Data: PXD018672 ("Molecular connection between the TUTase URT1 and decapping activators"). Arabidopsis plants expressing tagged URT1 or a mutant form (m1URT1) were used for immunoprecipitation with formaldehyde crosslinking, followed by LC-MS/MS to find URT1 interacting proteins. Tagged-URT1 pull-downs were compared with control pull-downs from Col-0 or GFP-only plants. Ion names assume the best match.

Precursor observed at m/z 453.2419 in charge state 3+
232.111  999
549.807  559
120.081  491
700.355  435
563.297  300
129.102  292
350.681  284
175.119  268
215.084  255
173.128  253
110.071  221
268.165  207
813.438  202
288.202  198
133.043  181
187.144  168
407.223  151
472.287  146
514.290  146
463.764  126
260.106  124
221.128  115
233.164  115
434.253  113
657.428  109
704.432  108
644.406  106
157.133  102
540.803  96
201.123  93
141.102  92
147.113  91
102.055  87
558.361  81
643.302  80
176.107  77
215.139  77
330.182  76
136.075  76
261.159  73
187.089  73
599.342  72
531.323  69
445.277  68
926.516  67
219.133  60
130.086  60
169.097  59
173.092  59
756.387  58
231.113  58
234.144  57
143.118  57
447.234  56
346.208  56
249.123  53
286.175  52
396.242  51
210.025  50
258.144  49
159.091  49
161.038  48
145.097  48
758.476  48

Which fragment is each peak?
immonium E	102.055
immonium H	110.071
a1	133.043
internal AT-CO	145.097
internal AT	173.092
y1	175.119
internal TL-CO	187.144
internal TL	215.139
a2	232.111
b2	260.106
internal ATL-H2O	268.165
internal ATL	286.175
y5 2+	350.681
y6 2+	407.223
y3	434.253
parent-H2O 3+	447.234
y7 2+	463.764
y8 2+	514.290
y9-H2O 2+	540.803
y9 2+	549.807
y4	563.297
y10 2+	599.342
y5	700.355
y6	813.438
y7	926.516

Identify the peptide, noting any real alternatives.
C[+57.0215]VATLLHEMKR - high, 99%

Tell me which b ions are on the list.
b2.

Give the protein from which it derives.
3-ketoacyl-CoA thiolase 1, peroxisomal (KAT1, Q8LF48), residues 394 to 404 (other genes whose proteins hold it: 2).

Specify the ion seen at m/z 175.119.
m/z 175.119 is labelled y1, which refers to the last residue (R), charge 1+.